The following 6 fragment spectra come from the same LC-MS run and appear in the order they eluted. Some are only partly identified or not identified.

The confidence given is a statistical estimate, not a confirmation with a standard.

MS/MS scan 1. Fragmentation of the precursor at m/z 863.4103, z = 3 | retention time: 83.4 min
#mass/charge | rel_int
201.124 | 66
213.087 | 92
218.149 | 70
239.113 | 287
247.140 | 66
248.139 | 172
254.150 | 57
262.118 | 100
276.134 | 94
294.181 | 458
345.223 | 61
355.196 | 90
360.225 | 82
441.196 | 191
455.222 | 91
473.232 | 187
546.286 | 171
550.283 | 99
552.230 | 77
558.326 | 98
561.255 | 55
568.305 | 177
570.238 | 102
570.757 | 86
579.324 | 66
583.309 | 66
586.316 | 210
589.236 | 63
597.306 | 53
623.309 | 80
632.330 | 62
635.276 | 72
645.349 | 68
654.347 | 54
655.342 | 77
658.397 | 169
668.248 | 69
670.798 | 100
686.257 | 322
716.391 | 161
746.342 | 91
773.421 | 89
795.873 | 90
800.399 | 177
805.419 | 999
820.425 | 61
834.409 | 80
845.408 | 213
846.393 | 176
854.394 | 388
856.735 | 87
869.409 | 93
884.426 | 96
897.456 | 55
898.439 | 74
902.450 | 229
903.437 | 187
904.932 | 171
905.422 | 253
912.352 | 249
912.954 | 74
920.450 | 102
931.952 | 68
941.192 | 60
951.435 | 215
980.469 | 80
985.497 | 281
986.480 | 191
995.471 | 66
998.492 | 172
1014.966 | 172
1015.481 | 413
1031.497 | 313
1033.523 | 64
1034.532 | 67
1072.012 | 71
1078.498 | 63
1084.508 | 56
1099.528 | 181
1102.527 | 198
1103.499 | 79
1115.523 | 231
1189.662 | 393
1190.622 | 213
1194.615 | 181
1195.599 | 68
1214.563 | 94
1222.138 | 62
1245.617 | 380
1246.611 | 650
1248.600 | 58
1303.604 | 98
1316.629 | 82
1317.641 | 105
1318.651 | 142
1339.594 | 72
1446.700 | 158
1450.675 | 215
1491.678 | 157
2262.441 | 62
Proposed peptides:
* ATGQSLGYAFVNYDNPDDANKAVR as its M+2 isotope	highly likely
* ATGQ(+0.98)SLGYAFVNYDNPDDANKAVR as its M+1 isotope	less likely
A deamidated peptide is hard to tell from a heavier isotope of the unmodified one.
Explained intensity: 17% | Observed mass: 2587.209 Da (M+2 peak)
Peak labels (best match): 294.181 is y5++, 985.497 is y9, 986.480 is y17++, 1099.528 is y10, 1014.966 is y18++, 904.932 is y16++, 658.397 is y6, 1491.678 is y13, 550.283 is y10++, 1214.563 is y11, 869.409 is y15++, 746.342 is y13++, 795.873 is y14++, 773.421 is y7, 856.735 is p-H2O+++, 345.223 is y3, 597.306 is b7-H2O

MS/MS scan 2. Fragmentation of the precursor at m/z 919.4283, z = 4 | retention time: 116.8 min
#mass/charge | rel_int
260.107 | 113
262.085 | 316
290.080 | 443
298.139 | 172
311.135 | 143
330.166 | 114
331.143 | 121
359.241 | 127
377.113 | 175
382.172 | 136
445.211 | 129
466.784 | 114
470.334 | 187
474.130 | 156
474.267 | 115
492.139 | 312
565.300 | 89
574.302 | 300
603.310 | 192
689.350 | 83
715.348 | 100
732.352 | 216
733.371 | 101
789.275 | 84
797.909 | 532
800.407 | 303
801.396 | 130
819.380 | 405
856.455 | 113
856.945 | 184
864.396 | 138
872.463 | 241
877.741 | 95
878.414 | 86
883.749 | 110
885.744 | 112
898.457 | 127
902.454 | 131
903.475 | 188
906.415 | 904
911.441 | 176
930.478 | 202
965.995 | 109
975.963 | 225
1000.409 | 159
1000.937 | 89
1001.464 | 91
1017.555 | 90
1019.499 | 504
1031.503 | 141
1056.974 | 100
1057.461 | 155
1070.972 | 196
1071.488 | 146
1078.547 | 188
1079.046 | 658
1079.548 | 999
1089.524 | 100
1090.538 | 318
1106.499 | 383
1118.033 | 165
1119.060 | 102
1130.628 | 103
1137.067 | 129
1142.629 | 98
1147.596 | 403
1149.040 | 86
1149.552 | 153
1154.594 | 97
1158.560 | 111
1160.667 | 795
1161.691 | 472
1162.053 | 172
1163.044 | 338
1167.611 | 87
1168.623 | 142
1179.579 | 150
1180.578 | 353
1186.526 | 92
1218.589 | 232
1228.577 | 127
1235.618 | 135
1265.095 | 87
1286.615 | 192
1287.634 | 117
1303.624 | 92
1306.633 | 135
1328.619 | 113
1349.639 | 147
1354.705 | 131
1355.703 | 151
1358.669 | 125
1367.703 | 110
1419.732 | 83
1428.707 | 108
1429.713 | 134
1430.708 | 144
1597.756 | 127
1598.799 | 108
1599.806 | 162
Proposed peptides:
* VISIGDVSGAHKGNESQDAC(+57.02)DAIMQALSSEEDIAR as its M+1 isotope	more likely than not
* VISIGDVSGAHKGN(+0.98)ESQDAC(+57.02)DAIMQALSSEEDIAR	less likely
A deamidated peptide is hard to tell from a heavier isotope of the unmodified one.
Observed mass: 3673.684 Da (M+1 peak)
Peak labels (best match): 906.415 is y8, 1019.499 is y9, 819.380 is y7, 1106.499 is b22++, 1163.044 is b23++, 1090.538 is y10, 1218.589 is y11, 732.352 is y6, 1070.972 is b21++, 603.310 is y5, 1349.639 is y12, 359.241 is y3, 331.143 is int. MQA, 474.267 is y4, 885.744 is b26+++

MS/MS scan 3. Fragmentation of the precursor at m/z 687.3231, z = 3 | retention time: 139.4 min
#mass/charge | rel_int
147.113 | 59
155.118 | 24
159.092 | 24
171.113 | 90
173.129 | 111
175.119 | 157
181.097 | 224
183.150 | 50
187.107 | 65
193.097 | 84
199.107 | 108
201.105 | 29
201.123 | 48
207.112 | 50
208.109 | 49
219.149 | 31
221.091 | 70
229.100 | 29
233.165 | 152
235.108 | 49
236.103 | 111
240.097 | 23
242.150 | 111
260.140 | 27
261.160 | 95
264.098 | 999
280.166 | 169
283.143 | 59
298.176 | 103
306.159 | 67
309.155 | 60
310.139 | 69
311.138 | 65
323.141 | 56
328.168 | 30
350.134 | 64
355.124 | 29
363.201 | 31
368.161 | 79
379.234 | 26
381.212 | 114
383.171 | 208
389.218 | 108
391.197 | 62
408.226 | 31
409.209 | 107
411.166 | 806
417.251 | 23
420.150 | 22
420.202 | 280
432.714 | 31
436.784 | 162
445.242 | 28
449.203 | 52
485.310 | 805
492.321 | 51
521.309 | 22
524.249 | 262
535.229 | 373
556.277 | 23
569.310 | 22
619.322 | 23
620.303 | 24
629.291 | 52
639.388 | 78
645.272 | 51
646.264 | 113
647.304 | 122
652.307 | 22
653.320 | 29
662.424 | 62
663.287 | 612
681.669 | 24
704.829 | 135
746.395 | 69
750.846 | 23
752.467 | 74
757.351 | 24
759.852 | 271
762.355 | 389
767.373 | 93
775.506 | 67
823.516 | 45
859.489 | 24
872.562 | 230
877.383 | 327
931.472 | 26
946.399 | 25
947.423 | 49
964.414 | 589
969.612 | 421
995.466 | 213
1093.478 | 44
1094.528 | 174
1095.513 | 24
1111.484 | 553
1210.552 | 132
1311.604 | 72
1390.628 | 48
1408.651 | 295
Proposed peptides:
* (+43.01)-GYFIQPTVFSDVQDNMR	highly likely
Precursor mass error: +0.3 ppm | Explained intensity: 67% | Observed mass: 2058.947 Da
Peak labels: 264.098 is b2, 411.166 is b3, 663.287 is y5, 964.414 is y8, 1111.484 is y9, 762.355 is y6, 535.229 is y4, 877.383 is y7, 1408.651 is y12, 420.202 is y3, 759.852 is y13-H2O++, 524.249 is b4, 181.097 is int. PT-H2O, 383.171 is a3, 280.166 is int. PTV-H2O, 175.119 is y1, 233.165 is int. FI-CO, 704.829 is y12++, 1210.552 is y10, 647.304 is y11-H2O++, 646.264 is y5-NH3, 236.103 is a2, 173.129 is int. TV-CO, 242.150 is int. IQ, 199.107 is int. PT, 389.218 is int. FIQ, 298.176 is int. PTV, 261.160 is int. FI, 171.113 is int. PT-CO, 1311.604 is y11, 306.159 is y2, 311.138 is int. YF, 350.134 is int. FSD, 283.143 is int. YF-CO, 323.141 is y5-H2O++, 449.203 is int. VFSD, 645.272 is y5-H2O, 207.112 is int. FS-CO, 235.108 is int. FS, 201.123 is int. TV, 1093.478 is y9-H2O, 445.242 is int. PTVF, 931.472 is b8-H2O, 946.399 is y8-H2O, 652.307 is b5

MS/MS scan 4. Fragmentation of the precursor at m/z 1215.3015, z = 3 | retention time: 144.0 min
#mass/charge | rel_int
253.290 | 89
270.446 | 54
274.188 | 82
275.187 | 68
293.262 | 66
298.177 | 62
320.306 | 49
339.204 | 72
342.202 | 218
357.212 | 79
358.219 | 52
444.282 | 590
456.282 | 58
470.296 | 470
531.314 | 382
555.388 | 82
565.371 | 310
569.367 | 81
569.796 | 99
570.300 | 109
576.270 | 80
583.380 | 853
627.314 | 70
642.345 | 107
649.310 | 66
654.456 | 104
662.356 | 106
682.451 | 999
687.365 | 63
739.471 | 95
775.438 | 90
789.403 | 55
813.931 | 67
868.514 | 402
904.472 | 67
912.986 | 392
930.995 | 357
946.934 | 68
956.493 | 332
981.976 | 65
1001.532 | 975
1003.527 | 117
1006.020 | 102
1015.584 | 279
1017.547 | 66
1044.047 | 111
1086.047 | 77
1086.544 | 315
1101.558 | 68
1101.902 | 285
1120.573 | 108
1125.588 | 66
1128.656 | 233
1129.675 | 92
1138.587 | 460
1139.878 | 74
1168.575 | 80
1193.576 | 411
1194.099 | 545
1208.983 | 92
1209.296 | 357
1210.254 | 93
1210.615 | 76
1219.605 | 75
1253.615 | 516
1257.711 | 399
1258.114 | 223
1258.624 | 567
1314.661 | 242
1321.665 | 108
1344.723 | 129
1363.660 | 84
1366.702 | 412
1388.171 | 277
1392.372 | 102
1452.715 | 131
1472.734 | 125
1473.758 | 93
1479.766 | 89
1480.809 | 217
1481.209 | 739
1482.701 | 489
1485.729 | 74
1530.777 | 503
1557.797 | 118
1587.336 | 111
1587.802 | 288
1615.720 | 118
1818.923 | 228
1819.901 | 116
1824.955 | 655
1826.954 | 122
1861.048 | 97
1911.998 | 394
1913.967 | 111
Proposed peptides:
* LLDKLVGEFLESQC(+57.02)VSPTFIIDHPEIMSPLSK as its M+1 isotope	almost certain
Explained intensity: 73% | Observed mass: 3642.883 Da (M+1 peak)
Peak labels: 682.451 is b6, 1001.532 is y9, 583.380 is b5, 1481.209 is y26++, 1824.955 is y16, 444.282 is y4, 1258.624 is y22++ M+1, 1253.615 is y11, 1530.777 is y27++, 470.296 is b4, 1138.587 is y10, 1366.702 is y12, 1193.576 is y21++, 868.514 is b8, 1257.711 is b11, 1911.998 is y17, 912.986 is y16++, 531.314 is y5, 1209.296 is p-NH3+++, 956.493 is y17++, 1086.544 is y19++ M+1, 565.371 is b5-H2O, 1015.584 is b9, 1388.171 is y24++, 1314.661 is y23++, 1128.656 is b10, 1818.923 is b16, 1258.114 is y22++, 342.202 is b3, 1452.715 is y25++, 1344.723 is b12, 1472.734 is y26-NH3++, 570.300 is y10++ M+1, 1321.665 is b23++, 1120.573 is y10-H2O, 662.356 is y6, 654.456 is a6, 1006.020 is y18++, 569.796 is y10++, 739.471 is b7, 775.438 is y7, 1479.766 is y13, 555.388 is a5, 357.212 is int. LDK, 1086.047 is y19++, 627.314 is y11++, 813.931 is y14++, 904.472 is y8, 298.177 is int. SPL, 456.282 is int. DKLV

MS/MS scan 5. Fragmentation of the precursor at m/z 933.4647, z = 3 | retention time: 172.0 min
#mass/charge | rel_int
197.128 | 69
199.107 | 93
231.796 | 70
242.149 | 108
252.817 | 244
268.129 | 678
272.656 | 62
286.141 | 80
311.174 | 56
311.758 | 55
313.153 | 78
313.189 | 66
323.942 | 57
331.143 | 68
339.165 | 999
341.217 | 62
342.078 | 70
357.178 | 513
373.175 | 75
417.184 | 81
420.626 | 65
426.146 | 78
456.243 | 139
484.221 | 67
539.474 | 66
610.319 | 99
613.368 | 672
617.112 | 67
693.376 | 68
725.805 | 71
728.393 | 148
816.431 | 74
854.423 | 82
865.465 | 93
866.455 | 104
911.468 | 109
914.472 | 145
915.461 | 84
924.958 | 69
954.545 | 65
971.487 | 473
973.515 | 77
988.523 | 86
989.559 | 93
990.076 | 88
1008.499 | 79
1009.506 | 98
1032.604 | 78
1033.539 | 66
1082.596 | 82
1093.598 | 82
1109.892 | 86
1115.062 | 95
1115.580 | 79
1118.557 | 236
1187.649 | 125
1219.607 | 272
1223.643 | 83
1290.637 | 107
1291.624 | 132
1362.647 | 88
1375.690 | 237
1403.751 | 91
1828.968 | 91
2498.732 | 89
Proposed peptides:
* (+27.99)-GISAVDPSQSPLGWGVTFGWDPELVR	highly likely
Precursor mass error: +0.4 ppm | Explained intensity: 56% | Observed mass: 2797.372 Da
Peak labels: 339.165 is b4-H2O, 268.129 is b3-H2O, 613.368 is y5, 357.178 is b4, 971.487 is y8, 1219.607 is y10, 1375.690 is y12, 1118.557 is y9, 728.393 is y6, 914.472 is y7, 456.243 is b5, 1291.624 is y24-H2O++, 866.455 is y15++, 610.319 is y10++, 199.107 is b2, 1828.968 is y16, 286.141 is b3

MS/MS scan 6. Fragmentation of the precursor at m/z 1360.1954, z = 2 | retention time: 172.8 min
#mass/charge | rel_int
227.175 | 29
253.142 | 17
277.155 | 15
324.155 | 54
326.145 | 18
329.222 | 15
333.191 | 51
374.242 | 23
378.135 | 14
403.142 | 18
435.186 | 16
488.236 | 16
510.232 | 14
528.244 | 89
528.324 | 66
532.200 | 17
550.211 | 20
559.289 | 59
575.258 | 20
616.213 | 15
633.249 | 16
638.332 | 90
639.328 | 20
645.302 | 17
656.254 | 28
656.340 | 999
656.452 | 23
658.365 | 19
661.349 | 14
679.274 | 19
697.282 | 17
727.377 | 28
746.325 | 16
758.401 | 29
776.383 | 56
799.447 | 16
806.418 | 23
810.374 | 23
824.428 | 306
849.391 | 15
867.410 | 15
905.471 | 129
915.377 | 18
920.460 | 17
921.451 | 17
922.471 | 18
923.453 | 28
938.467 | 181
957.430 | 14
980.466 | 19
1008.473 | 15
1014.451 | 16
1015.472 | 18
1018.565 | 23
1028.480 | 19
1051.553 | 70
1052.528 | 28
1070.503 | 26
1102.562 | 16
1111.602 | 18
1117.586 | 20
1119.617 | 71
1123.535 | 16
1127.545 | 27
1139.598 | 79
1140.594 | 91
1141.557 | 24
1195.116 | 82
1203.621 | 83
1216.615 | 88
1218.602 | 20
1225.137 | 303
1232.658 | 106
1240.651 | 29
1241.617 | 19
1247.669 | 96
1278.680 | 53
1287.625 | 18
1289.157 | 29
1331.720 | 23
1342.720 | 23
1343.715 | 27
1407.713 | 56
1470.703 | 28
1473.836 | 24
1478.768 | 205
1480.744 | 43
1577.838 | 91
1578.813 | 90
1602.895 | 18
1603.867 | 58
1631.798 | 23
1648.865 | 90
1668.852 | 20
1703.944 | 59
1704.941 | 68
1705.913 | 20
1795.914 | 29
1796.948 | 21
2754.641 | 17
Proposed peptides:
* ILFATDDFFAVAENLLNPAPPEWK as its M+1 isotope	almost certain
Explained intensity: 51% | Observed mass: 2718.376 Da (M+1 peak)
Peak labels: 656.340 is y5, 824.428 is y7, 1478.768 is y13, 938.467 is y8, 1577.838 is y14, 638.332 is y5-H2O, 1648.865 is y15, 1051.553 is y9, 528.324 is b5-H2O, 559.289 is y4, 776.383 is b7, 1407.713 is y12, 324.155 is int. PPE, 1278.680 is y11, 333.191 is y2, 1795.914 is y16, 227.175 is b2, 923.453 is b8, 727.377 is y6, 1070.503 is b9, 1141.557 is b10, 374.242 is b3, 806.418 is y7-H2O, 403.142 is int. ATDD, 920.460 is y8-H2O, 921.451 is y8-NH3, 435.186 is int. FATD, 1123.535 is b10-H2O, 510.232 is int. PPEW, 661.349 is b6

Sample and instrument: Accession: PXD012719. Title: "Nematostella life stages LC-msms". Sampled organism(s): Nematostella vectensis. The enzyme used for digestion was trypsin. Acquired on Q Exactive with HCD.